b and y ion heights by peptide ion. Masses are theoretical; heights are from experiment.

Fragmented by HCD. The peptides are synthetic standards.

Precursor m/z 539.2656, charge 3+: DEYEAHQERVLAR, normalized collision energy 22
175.119 : 6 (y1)
245.077 : 336 (b2)
307.708 : 14 (y5 2+)
372.230 : 25 (y6 2+)
408.140 : 80 (b3)
436.259 : 95 (y7 2+)
504.789 : 265 (y8 2+)
537.183 : 77 (b4)
540.307 : 530 (y9 2+)
604.828 : 657 (y10 2+)
608.220 : 13 (b5)
686.360 : 999 (y11 2+)
745.279 : 30 (b6)
873.337 : 7 (b7)

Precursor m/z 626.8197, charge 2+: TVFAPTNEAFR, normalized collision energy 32
175.119 : 53 (y1)
201.123 : 377 (b2)
322.187 : 13 (y2)
348.192 : 207 (b3)
393.224 : 49 (y3)
417.709 : 435 (y7 2+)
419.229 : 27 (b4)
453.227 : 30 (y8 2+)
522.267 : 27 (y4)
636.310 : 92 (y5)
737.358 : 111 (y6)
834.410 : 999 (y7)
905.448 : 283 (y8)
1052.516 : 625 (y9)

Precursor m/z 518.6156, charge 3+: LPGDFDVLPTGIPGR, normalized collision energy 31
165.100 : 143 (y3 2+)
175.119 : 236 (y1)
211.144 : 176 (b2)
232.140 : 76 (y2)
329.193 : 695 (y3)
349.203 : 83 (y7 2+)
383.193 : 62 (b4)
442.277 : 74 (y4)
499.299 : 156 (y5)
600.346 : 66 (y6)
645.288 : 470 (b6)
697.399 : 266 (y7)
744.356 : 999 (b7)
857.440 : 200 (b8)
1171.647 : 85 (y11)

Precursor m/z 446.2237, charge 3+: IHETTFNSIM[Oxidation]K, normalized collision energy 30
147.113 : 999 (y1)
247.636 : 22 (y4 2+)
251.150 : 350 (b2)
294.148 : 430 (y2)
378.191 : 19 (y6 2+)
380.193 : 241 (b3)
407.232 : 121 (y3)
481.241 : 142 (b4)
494.264 : 317 (y4)
582.288 : 263 (b5)
608.307 : 339 (y5)
729.357 : 84 (b6)
755.376 : 45 (y6)
843.400 : 25 (b7)

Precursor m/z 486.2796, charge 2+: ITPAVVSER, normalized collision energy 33
175.119 : 133 (y1)
215.139 : 202 (b2)
295.169 : 5 (y5 2+)
304.162 : 19 (y2)
379.214 : 999 (y7 2+)
383.229 : 7 (b4)
391.194 : 171 (y3)
429.738 : 40 (y8 2+)
482.297 : 3 (b5)
490.262 : 449 (y4)
589.330 : 694 (y5)
660.367 : 588 (y6)
757.420 : 977 (y7)
858.468 : 35 (y8)

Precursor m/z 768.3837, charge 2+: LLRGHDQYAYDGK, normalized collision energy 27
204.134 : 824 (y2)
319.161 : 389 (y3)
383.277 : 190 (b3)
482.225 : 393 (y4)
527.775 : 263 (b9 2+)
553.262 : 285 (y5)
666.820 : 999 (b11 2+)
692.384 : 393 (b6)
844.384 : 625 (y7)
983.506 : 216 (b8)
1054.543 : 272 (b9)
1217.606 : 348 (b10)
1332.633 : 728 (b11)

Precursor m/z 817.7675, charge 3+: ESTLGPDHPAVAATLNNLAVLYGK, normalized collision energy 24
147.113 : 51 (y1)
204.134 : 478 (y2)
217.082 : 64 (b2)
318.130 : 160 (b3)
367.198 : 455 (y3)
431.214 : 87 (b4)
480.282 : 458 (y4)
488.235 : 41 (b5)
496.282 : 29 (y9 2+)
503.235 : 13 (b10 2+)
552.770 : 74 (b11 2+)
552.824 : 53 (y10 2+)
579.350 : 236 (y5)
588.288 : 98 (b12 2+)
603.348 : 61 (y11 2+)
623.807 : 186 (b13 2+)
638.867 : 24 (y12 2+)
650.387 : 542 (y6)
674.331 : 349 (b14 2+)
674.385 : 21 (y13 2+)
730.873 : 37 (b15 2+)
763.471 : 275 (y7)
787.894 : 68 (b16 2+)
807.964 : 12 (y16 2+)
837.374 : 28 (b8)
844.916 : 190 (b17 2+)
876.494 : 22 (y17 2+)
877.514 : 350 (y8)
901.458 : 215 (b18 2+)
936.976 : 121 (b19 2+)
982.534 : 209 (y19 2+)
986.510 : 77 (b20 2+)
991.557 : 999 (y9)
1005.464 : 31 (b10)
1011.044 : 442 (y20 2+)
1043.052 : 39 (b21 2+)
1067.586 : 148 (y21 2+)
1104.532 : 97 (b11)
1104.641 : 280 (y10)
1118.110 : 93 (y22 2+)
1161.626 : 24 (y23 2+)
1175.569 : 104 (b12)
1205.689 : 193 (y11)
1246.606 : 150 (b13)
1276.726 : 111 (y12)
1347.763 : 32 (y13)
1460.738 : 38 (b15)
1614.921 : 21 (y16)

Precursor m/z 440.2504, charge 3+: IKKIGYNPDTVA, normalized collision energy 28
189.123 : 88 (y2)
242.186 : 142 (b2)
370.281 : 41 (b3)
409.250 : 143 (b7 2+)
457.777 : 66 (b8 2+)
483.365 : 69 (b4)
515.290 : 799 (b9 2+)
565.814 : 999 (b10 2+)
615.348 : 142 (b11 2+)
703.450 : 91 (b6)
817.493 : 209 (b7)
1029.573 : 62 (b9)
1130.620 : 75 (b10)

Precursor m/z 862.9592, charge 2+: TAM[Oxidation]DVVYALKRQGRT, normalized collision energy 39
120.066 : 30 (y1)
173.092 : 910 (b2)
320.127 : 72 (b3)
333.188 : 127 (y3)
435.154 : 272 (b4)
461.247 : 239 (y4)
465.286 : 87 (y8 2+)
534.223 : 88 (b5)
546.817 : 110 (y9 2+)
596.352 : 109 (y10 2+)
645.886 : 999 (y11 2+)
703.399 : 231 (y12 2+)
812.435 : 99 (y14 2+)
858.527 : 51 (y7)
929.564 : 52 (y8)
1092.627 : 148 (y9)
1191.696 : 79 (y10)

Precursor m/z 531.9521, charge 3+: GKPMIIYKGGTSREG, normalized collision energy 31
186.124 : 248 (b2)
283.176 : 133 (b3)
396.204 : 36 (y8 2+)
534.278 : 42 (y10 2+)
590.820 : 123 (y11 2+)
606.284 : 67 (y6)
656.340 : 127 (y12 2+)
663.306 : 212 (y7)
704.866 : 999 (y13 2+)
791.401 : 102 (y8)
954.464 : 92 (y9)
1067.548 : 56 (y10)